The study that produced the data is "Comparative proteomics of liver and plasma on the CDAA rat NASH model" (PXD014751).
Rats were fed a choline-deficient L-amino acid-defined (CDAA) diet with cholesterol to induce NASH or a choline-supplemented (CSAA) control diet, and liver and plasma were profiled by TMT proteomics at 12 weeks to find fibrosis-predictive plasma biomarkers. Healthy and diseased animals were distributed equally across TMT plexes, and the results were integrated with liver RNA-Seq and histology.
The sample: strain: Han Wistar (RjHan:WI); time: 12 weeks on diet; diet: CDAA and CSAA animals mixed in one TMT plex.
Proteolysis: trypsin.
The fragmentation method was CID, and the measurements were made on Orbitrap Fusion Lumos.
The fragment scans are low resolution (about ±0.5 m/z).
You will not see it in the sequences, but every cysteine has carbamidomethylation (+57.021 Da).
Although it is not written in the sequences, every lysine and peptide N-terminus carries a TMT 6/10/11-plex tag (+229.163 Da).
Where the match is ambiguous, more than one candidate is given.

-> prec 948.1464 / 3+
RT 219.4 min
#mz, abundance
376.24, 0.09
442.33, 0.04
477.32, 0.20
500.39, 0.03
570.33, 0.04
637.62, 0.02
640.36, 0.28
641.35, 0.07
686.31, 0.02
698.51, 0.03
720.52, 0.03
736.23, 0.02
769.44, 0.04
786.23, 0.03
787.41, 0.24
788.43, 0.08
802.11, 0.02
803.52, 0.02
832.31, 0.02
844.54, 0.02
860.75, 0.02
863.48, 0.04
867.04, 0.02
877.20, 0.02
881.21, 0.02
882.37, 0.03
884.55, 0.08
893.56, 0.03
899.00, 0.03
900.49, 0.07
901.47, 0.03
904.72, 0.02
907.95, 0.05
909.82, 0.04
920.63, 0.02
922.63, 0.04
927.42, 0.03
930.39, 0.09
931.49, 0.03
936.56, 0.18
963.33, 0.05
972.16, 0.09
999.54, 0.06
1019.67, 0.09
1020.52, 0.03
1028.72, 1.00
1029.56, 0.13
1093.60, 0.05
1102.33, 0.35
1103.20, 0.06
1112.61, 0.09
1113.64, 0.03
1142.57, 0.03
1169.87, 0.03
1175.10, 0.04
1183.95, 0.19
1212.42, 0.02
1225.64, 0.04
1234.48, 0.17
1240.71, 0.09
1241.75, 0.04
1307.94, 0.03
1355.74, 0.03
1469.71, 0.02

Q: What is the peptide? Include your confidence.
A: LVQQWDLQDNDDDQLFYTK
Est. probability: 99%

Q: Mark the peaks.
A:
- 376.24: y(1)
- 442.33: b(2)
- 477.32: y(2)
- 570.33: b(3)
- 640.36: y(3)
- 641.35: y(3) isotope
- 698.51: b(4)
- 769.44: y(4)-H2O
- 787.41: y(4)
- 788.43: y(4) isotope
- 802.11: y(11)++
- 884.55: b(5)
- 900.49: y(5)
- 901.47: y(5) isotope
- 907.95: b(13)++
- 922.63: y(13)++
- 972.16: b(14)++
- 999.54: b(6)
- 1019.67: b(15)-H2O++
- 1028.72: b(15)++ or y(6)
- 1102.33: b(16)++
- 1112.61: b(7)
- 1113.64: b(7) isotope
- 1183.95: b(17)++
- 1234.48: b(18)++
- 1240.71: b(8)
- 1241.75: b(8) isotope
- 1355.74: b(9)
- 1469.71: b(10)

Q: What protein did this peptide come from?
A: procollagen-lysine 5-dioxygenase (Plod2, D3ZQR7), residues 179 to 197.

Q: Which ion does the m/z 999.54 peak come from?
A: The m/z 999.54 peak is b(6), meaning the first 6 residues (LVQQWD), charge 1+.

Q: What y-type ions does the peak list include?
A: y1, y2, y3, y4, y5, y11 and y13.